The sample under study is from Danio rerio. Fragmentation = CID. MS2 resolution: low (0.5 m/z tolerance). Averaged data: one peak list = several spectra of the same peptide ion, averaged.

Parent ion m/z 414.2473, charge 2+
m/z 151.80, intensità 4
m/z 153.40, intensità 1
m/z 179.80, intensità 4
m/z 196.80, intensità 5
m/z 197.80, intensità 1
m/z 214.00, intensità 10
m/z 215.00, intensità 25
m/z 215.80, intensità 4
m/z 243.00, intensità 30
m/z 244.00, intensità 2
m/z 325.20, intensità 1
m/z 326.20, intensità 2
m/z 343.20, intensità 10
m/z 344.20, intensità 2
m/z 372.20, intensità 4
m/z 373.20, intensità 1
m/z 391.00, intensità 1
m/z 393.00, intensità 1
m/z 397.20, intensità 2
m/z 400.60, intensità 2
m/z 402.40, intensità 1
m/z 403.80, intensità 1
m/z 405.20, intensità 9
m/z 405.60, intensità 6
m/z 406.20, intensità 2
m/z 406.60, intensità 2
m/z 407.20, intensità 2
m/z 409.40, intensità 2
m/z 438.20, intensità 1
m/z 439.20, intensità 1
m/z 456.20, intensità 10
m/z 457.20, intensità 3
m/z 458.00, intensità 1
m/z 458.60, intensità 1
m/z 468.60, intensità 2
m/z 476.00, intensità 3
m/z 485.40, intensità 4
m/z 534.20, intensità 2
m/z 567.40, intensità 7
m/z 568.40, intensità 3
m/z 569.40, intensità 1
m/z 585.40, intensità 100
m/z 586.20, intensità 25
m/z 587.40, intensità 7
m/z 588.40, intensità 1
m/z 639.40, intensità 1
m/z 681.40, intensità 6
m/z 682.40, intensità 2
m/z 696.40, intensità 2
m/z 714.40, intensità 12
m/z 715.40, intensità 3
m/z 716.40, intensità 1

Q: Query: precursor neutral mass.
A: The value is 826.480 Da, the product of (m/z − 1.00728) and 2.

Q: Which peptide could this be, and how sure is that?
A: LEEIPVK
Chance of being right: 0.99
Competing matches: nothing close

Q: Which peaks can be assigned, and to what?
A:
mz,ion
343.20,y3
456.20,y4
585.40,y5
714.40,y6
243.00,b2
372.20,b3
485.40,b4
681.40,b6
567.40,y5-H2O
215.00,a2
405.20,parent-H2O^2
373.20,b3+i
457.20,y4+i
682.40,b6+i
715.40,y6+i

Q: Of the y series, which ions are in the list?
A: y3, y4, y5 and y6.